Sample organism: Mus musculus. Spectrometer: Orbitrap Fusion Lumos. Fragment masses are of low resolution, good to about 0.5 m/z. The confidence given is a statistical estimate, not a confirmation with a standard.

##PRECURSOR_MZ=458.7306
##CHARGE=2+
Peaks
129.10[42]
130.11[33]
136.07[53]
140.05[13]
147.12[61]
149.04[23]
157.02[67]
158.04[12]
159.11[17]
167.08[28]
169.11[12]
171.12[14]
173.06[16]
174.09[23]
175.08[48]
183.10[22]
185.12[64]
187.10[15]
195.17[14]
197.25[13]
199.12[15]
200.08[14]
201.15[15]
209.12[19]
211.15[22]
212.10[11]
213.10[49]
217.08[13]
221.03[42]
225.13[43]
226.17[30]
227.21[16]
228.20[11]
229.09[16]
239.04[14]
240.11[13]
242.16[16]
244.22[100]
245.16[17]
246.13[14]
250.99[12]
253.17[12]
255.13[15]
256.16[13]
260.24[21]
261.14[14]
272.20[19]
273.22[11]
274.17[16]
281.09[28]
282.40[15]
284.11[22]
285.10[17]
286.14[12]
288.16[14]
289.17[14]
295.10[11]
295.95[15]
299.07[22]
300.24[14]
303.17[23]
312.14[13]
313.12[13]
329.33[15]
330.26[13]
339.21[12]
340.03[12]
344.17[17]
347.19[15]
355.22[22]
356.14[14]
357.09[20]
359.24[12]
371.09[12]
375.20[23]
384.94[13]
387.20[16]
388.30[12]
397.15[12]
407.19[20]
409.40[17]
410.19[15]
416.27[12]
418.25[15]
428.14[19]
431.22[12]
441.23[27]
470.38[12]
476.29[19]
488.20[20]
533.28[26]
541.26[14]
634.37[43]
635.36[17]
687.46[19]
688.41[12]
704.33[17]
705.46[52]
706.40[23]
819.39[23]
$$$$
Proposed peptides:
  IATGS[+79.9663]FLK (0.65)
  KDS[+79.9663]VFIK (0.20)
  IAT[+79.9663]GSFLK (0.10)
Observed mass: 915.447 Da
Peak identities for the leading candidate: 129.10 y1-H2O | 147.12 y1 | 157.02 a2 | 167.08 b2-H2O | 185.12 b2 | 260.24 y2 | 407.19 y3 | 476.29 y4-H3PO4 | 533.28 y5-H3PO4 | 634.37 y6-H3PO4 | 635.36 y6-H3PO4 M+1 | 705.46 y7-H3PO4 | 706.40 y7-H3PO4 M+1